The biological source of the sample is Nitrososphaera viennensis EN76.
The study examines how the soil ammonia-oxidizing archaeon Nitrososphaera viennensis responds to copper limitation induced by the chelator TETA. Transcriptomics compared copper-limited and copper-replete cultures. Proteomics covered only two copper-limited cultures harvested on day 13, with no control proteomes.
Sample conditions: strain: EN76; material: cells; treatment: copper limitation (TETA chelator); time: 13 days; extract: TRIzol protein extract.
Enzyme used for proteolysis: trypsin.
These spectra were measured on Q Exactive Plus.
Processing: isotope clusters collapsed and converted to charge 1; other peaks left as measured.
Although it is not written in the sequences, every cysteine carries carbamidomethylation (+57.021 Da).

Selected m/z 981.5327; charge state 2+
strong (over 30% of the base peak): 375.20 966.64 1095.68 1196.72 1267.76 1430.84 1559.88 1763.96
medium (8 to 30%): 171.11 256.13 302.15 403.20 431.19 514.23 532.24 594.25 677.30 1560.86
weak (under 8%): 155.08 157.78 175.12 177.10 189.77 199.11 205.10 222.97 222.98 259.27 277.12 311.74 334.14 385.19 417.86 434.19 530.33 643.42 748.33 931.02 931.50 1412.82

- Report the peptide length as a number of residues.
  17 residues in total.

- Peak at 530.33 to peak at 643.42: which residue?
  Measured gap 113.09 versus residue mass 113.08: a match to leucine or isoleucine (L/I).

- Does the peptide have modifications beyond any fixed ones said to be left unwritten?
  None to report.

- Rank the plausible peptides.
  * TPGFEYATEPIILELLR (very high)

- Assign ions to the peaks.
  {"175.12": "y1", "530.33": "y4", "643.42": "y5", "966.64": "y8", "1095.68": "y9", "1196.72": "y10", "1267.76": "y11", "1430.84": "y12", "1559.88": "y13", "1763.96": "y15", "931.02": "y16^2", "199.11": "b2", "256.13": "b3", "403.20": "b4", "532.24": "b5", "1412.82": "y12-H2O", "385.19": "b4-H2O", "514.23": "b5-H2O", "677.30": "b6-H2O", "748.33": "b7-H2O", "171.11": "a2", "375.20": "a4", "155.08": "int PG", "177.10": "int GF-CO", "205.10": "int GF", "277.12": "int FE", "302.15": "int PGF", "334.14": "int GFE", "431.19": "int PGFE", "594.25": "int PGFEY"}

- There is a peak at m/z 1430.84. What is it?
  m/z 1430.84 is identified as y12, representing the last 12 residues (YATEPIILELLR), charge 1+.

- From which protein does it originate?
  Uncharacterized protein (NVIE_009300, A0A060HIK8), residues 87 to 103.